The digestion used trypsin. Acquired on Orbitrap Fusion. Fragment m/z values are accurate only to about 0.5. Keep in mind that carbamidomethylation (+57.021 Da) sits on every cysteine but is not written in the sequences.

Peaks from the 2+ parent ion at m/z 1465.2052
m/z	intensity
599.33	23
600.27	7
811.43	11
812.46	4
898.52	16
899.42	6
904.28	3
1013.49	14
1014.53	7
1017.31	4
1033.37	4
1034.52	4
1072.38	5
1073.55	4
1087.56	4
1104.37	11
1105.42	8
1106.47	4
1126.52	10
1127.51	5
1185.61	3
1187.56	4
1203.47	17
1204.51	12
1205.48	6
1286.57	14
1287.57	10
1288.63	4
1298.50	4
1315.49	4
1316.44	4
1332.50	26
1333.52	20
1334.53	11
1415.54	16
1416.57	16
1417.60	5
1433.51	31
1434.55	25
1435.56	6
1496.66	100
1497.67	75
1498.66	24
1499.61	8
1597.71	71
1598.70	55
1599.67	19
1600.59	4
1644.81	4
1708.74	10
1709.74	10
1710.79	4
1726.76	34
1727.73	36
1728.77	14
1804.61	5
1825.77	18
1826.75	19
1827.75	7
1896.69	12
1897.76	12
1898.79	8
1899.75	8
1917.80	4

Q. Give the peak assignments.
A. 599.33 [y5], 811.43 [y7], 898.52 [y8], 1013.49 [y9], 1126.52 [y10], 1286.57 [y11], 1496.66 [y13], 1597.71 [y14], 1726.76 [y15], 1825.77 [y16], 904.28 [b7], 1033.37 [b8], 1104.37 [b9], 1203.47 [b10], 1332.50 [b11], 1433.51 [b12], 1708.74 [y15-H2O], 1185.61 [b10-H2O], 1315.49 [b11-NH3], 1415.54 [b12-H2O], 600.27 [y5 iso1], 812.46 [y7 iso1], 899.42 [y8 iso1], 1014.53 [y9 iso1], 1105.42 [b9 iso1], 1127.51 [y10 iso1], 1204.51 [b10 iso1], 1287.57 [y11 iso1], 1316.44 [b11-NH3 iso1], 1333.52 [b11 iso1], 1434.55 [b12 iso1], 1497.67 [y13 iso1], 1598.70 [y14 iso1], 1727.73 [y15 iso1], 1826.75 [y16 iso1]

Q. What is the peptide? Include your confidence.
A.
#1 WMMDIVQEAVETPLCIDSPDPEILK | firm

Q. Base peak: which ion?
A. The ion y13 gives the peak at m/z 1496.66; it corresponds to the last 13 residues (PLCIDSPDPEILK), charge 1+.

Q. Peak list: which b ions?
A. b7, b8, b9, b10, b11 and b12.

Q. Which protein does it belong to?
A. Methylcorrinoid:tetrahydrofolate methyltransferase (mtqA, P0DX08), residues 59 to 83.